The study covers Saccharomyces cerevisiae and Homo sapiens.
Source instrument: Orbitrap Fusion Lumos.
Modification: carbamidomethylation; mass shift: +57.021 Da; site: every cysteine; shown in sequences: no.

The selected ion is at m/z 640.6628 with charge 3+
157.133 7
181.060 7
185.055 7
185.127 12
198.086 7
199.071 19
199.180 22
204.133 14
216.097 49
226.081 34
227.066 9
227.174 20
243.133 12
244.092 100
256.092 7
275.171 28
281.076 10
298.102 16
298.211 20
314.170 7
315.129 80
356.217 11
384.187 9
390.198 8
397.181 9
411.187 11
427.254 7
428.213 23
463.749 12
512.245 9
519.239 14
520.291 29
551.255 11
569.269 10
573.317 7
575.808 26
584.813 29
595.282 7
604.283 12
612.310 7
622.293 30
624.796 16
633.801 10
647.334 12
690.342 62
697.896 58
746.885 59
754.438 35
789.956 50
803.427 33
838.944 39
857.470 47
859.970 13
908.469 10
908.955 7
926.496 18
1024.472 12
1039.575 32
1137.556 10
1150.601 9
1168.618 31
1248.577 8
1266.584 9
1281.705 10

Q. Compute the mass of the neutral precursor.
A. Evaluating 3 × (m/z − 1.00728) gives 1918.967 Da.

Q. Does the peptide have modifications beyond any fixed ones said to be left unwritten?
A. Yes, this peptide carries phosphorylation on S9.

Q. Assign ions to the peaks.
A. 244.092 [b2], 315.129 [b3], 690.342 [y12^2+], 746.885 [y13^2+], 697.896 [y13-H3PO4^2+], 789.956 [y15-H3PO4^2+], 216.097 [a2], 857.470 [y8], 838.944 [y15^2+], 754.438 [y14-H3PO4^2+], 226.081 [b2-H2O], 803.427 [y14^2+], 1039.575 [y10-H3PO4], 1168.618 [y11-H3PO4], 584.813 [y11-H3PO4^2+], 520.291 [y10-H3PO4^2+], 275.171 [y3], 428.213 [b4], 199.180 [int LL-CO], 298.211 [int ALL], 227.174 [int LL], 926.496 [y9-H3PO4], 624.796 [y11-H2O^2+], 298.102 [b3-NH3], 204.133 [y2], 519.239 [y5], 243.133 [int IE], 463.749 [y9-H3PO4^2+], 647.334 [y6], 1024.472 [y9], 185.127 [int AL], 411.187 [b4-NH3], 356.217 [int LIE], 633.801 [y11^2+], 1281.705 [y12-H3PO4], 1137.556 [y10], 1266.584 [y11], 227.066 [b2-NH3], 390.198 [y4], 1248.577 [y11-H2O], 427.254 [int EALL], 157.133 [int AL-CO], 314.170 [int EAL]

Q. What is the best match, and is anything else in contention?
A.
#1 NEALLIELS(+79.97)PLKEDAGK, firm, 99%

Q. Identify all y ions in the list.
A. y2, y3, y4, y5, y6, y8, y9, y10, y11, y12, y13, y14 and y15.

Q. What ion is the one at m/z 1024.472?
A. It is y9 at m/z 1024.472: the last 9 residues (SPLKEDAGK), charge 1+.